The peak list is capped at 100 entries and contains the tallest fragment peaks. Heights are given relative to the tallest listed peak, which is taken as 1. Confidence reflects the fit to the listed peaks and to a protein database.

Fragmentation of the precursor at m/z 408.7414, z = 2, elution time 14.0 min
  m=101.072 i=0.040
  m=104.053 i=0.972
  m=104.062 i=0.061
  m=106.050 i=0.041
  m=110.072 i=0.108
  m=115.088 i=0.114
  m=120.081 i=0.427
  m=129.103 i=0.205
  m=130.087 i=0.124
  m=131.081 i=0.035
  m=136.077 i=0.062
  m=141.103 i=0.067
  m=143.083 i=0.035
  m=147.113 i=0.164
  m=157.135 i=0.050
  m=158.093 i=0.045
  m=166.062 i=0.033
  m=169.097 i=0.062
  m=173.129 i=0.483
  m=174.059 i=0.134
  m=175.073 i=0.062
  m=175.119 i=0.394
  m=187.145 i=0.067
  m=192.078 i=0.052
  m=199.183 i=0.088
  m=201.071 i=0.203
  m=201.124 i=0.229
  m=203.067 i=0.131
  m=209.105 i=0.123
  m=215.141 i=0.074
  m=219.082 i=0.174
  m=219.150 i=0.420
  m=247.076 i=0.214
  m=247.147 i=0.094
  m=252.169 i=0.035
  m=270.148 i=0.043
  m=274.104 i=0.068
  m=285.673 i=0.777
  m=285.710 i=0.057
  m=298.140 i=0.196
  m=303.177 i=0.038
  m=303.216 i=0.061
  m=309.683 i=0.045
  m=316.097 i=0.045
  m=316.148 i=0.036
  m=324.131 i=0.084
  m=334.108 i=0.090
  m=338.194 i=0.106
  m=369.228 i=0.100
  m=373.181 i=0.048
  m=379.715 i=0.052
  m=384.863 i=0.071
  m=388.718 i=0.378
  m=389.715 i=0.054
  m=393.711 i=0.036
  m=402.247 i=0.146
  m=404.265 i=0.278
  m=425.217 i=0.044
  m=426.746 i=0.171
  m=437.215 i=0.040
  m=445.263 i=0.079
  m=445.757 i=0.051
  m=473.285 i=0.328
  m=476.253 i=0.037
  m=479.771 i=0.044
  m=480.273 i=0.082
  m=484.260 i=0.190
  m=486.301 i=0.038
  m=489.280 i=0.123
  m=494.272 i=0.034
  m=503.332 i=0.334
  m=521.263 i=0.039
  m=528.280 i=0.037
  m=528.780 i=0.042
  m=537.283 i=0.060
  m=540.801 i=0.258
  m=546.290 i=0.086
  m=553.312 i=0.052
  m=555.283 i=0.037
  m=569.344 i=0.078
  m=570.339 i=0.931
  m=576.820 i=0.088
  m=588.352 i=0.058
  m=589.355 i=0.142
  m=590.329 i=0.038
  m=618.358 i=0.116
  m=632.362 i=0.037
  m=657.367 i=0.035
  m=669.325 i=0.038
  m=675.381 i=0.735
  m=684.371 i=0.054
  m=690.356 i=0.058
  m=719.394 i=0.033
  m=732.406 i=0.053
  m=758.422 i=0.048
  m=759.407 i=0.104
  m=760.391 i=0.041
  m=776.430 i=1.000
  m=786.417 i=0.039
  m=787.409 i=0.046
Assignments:
imm. Q: 101.072
imm. F: 120.081
y1-NH3: 158.093
y1: 175.119
a2: 219.150
b2: 247.147
y5++: 285.673
y2: 303.177
y3: 402.247
y4: 473.285
y5-NH3: 553.312
y5: 570.339
Interpretation: FVPAVQR
Probability correct: 99%
PTMs: none | Molecular formula: C38H61N11O9 | Monoisotopic mass: 815.4654 Da | Precursor mass error: +3.5 ppm | Intensity explained: 26% | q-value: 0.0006 | Protein: NifU family protein (DVU_2553, Q728Q0) | Organism: Nitratidesulfovibrio vulgaris | Precursor neutral mass: 815.468 Da | Order not shown by the fragments: F1-V2
Another precursor seems to contribute: MDSLTGDVTKR [z=3] - b2 247.076, y2 303.216, b3 334.108, y3 404.265, y4 503.332, y5 618.358, y6 675.381, y7 776.430

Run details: The study covers Nitratidesulfovibrio vulgaris str. Hildenborough and Methanococcus maripaludis S2. Proteolysis was carried out with trypsin. The fragmentation method was HCD, and the measurements were made on Orbitrap Exploris 480.